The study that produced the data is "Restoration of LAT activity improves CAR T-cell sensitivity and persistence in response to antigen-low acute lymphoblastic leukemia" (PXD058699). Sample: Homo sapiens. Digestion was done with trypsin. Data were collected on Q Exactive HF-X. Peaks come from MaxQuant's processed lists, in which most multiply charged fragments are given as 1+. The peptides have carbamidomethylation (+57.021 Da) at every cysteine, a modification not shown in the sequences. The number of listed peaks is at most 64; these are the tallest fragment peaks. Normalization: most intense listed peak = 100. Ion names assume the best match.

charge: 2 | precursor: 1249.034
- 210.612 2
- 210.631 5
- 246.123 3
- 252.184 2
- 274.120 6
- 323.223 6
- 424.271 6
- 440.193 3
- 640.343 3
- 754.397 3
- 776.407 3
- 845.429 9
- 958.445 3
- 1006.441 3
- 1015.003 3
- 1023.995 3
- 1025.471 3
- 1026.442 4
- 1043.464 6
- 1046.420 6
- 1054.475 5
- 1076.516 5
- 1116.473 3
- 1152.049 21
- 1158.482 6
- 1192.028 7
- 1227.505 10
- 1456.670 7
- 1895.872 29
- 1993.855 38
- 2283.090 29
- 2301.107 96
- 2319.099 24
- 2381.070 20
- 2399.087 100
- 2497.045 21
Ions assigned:
246.123	a2
252.184	y2
274.120	b2
323.223	y3
424.271	y4
640.343	y6
754.397	y7
776.407	b6
845.429	b7-H3PO4
1026.442	y9-NH3
1043.464	y9
1046.420	y17 2+
1158.482	y10
1227.505	y11-H3PO4
1456.670	y13-H3PO4
1993.855	y17-H3PO4
Ranking:
* SWK(+4)PCLS(ph)PK(+4)S(ph)DCENSETATK(+4) (secure)
Molecular formula: C96H143[2H]12N27O42P2S2 | Matched intensity: 23% | Bond coverage: 10 of 19 | Stretches of unproven order: S1-W2, P4-L6, S7-S10, C12-E13, S15-E16, T19-K20